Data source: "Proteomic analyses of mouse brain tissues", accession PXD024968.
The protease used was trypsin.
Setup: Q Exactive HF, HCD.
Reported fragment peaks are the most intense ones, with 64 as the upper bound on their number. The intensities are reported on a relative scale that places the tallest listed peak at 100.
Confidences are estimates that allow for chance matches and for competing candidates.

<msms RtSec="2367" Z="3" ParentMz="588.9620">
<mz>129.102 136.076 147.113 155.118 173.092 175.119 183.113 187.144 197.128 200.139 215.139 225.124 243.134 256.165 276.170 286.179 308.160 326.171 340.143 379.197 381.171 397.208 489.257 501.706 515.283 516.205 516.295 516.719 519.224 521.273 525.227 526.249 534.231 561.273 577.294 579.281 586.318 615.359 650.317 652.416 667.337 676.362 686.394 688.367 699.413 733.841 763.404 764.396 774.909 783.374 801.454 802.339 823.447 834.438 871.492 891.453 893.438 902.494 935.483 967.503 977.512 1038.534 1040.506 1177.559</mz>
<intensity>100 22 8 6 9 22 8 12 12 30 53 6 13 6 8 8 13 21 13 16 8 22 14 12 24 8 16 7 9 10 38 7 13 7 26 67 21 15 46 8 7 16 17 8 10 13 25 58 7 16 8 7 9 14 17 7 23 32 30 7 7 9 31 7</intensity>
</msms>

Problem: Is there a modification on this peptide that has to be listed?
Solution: No, none.

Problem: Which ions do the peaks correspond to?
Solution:
y1: 175.119
y5: 667.337
y6: 764.396
y7: 893.438
y8: 1040.506
y9: 1177.559
y12++: 733.841
y13++: 783.374
b2: 200.139
y5-NH3: 650.317
b2-NH3: 183.113
imm Y: 136.076

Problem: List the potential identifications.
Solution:
1. AKVAMSHFEPSEYIR (confidence 0.99)
Another precursor seems to contribute: EITALAPSTM[Oxidation]K/2 at m/z 589.31, with y1 147.113, b2 243.134, y5 579.281, y7 763.404, y8 834.438, y9 935.483